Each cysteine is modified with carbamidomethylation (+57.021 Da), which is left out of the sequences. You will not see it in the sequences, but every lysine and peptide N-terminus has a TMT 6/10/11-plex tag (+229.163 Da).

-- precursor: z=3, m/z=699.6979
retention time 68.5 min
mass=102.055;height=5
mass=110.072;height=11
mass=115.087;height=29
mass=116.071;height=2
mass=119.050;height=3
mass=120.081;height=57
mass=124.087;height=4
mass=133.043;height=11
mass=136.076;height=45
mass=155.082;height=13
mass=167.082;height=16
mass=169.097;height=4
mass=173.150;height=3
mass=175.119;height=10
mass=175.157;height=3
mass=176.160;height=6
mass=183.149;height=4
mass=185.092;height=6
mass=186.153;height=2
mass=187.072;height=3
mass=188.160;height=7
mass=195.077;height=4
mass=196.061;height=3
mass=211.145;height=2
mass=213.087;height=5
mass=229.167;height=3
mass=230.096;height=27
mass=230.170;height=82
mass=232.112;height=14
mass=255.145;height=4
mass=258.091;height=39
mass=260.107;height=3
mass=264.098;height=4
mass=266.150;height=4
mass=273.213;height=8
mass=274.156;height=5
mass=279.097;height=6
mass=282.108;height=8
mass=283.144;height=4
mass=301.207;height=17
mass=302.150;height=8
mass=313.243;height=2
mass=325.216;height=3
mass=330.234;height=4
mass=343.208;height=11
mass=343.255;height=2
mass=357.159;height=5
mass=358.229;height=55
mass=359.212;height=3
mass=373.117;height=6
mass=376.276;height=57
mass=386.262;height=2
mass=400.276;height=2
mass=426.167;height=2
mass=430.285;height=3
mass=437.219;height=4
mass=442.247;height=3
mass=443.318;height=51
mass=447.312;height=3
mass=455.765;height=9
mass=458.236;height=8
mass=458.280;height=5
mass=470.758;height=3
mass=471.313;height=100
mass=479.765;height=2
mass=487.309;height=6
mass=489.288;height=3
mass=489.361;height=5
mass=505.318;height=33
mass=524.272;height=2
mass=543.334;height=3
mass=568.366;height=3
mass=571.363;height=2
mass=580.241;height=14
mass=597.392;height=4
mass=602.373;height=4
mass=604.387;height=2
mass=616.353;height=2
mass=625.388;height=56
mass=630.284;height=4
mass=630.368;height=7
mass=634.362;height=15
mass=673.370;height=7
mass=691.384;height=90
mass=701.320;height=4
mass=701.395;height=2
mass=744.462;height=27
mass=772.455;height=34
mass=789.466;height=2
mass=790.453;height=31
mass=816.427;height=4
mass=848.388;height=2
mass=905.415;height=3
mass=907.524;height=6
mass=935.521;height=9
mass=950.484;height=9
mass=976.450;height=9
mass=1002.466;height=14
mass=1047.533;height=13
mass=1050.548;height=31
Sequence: AGLPGFYDPCVGEEK
ID confidence: 0.99
Mods: only the fixed ones; Formula: C89[13C]8H147N19[15N]2O28S; Share of listed intensity explained: 79%; Source protein: DnaJ homolog subfamily C member 11 (Dnajc11, Q5U458); Protein positions: 509-523; Protein's organism: Mus musculus; Neutral mass: 2096.072 Da; Order not shown by the fragments: none
Peak identities:
E immonium: 102.055
F immonium: 120.081
C(cam) immonium: 133.043
Y immonium: 136.076
int(PG): 155.082
int(LP-CO): 183.149
int(DP-CO): 185.092
int(GE): 187.072
int(LP): 211.145
int(DP): 213.087
int(PC-CO): 230.096
tag ion: 230.170
int(CV-CO): 232.112
int(PC): 258.091
int(CV): 260.107
a1: 273.213
int(YD): 279.097
b1: 301.207
int(PGF): 302.150
a2: 330.234
int(PCV): 357.159
b2: 358.229
int(DPC): 373.117
y1: 376.276
int(FYD): 426.167
a3: 443.318
b3: 471.313
y2-H2O: 487.309
y2: 505.318
y7++: 524.272
b4: 568.366
int(PGFYD): 580.241
a5: 597.392
y3-H2O: 616.353
b5: 625.388
y3: 634.362
y4-H2O: 673.370
y4: 691.384
a6: 744.462
b6: 772.455
y5: 790.453
a7: 907.524
b7: 935.521
y6: 950.484
y7: 1047.533
b8: 1050.548

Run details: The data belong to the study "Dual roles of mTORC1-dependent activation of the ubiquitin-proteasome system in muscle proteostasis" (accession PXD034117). The sample was sourced from Mus musculus. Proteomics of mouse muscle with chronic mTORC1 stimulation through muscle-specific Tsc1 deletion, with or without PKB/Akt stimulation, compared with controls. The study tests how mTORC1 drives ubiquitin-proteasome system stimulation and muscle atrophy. Conditions of this sample: material: skeletal muscle. Proteins were cut into peptides with trypsin. Analysis was carried out on Q Exactive HF.